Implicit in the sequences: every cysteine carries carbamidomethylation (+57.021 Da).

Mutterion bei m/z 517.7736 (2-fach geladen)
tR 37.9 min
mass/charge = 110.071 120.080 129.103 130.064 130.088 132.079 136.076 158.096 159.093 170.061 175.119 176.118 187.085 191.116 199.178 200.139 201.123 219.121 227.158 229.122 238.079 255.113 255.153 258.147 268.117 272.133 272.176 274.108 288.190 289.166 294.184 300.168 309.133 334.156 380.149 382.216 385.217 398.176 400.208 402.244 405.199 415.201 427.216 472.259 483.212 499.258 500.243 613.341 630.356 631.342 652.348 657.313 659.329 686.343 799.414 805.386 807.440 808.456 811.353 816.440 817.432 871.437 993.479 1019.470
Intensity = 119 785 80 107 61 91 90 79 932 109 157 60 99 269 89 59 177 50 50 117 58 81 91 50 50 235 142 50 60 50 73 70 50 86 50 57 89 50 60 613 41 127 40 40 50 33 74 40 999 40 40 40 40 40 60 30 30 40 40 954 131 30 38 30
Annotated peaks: 175.12 = y1, 289.17 = y2, 402.24 = y3, 630.36 = y5, 816.44 = y6, 405.20 = b3, 272.13 = y2-NH3, 385.22 = y3-NH3, 499.26 = y4-H2O, 500.24 = y4-NH3, 613.34 = y5-NH3, 799.41 = y6-NH3, 400.21 = y6-NH3^2, 191.12 = a2, 334.16 = internal FW, 415.20 = internal WID, 120.08 = immonium F, 159.09 = immonium W
Match: AFWIDINR, 0.98
Precursor mass error: -1.8 ppm | Backbone bonds with an ion: 5 of 7 | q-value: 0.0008 | Protein's organism: Oryctolagus cuniculus | Observed mass: 1033.533 Da

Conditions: Organism(s): Oryctolagus cuniculus cuniculus. The study asks whether 18 generations of selection for daily growth in a paternal rabbit line changed seminal traits, seminal plasma and sperm proteome, and fertility, comparing two groups re-derived from vitrified embryos. This dataset is the spectral library for spermatozoon membrane proteins, built from a pool of all membrane samples. Sample conditions: strain: paternal line R; material: spermatozoa. Digestion of the proteins employed trypsin. Spectrometer: TripleTOF 5600.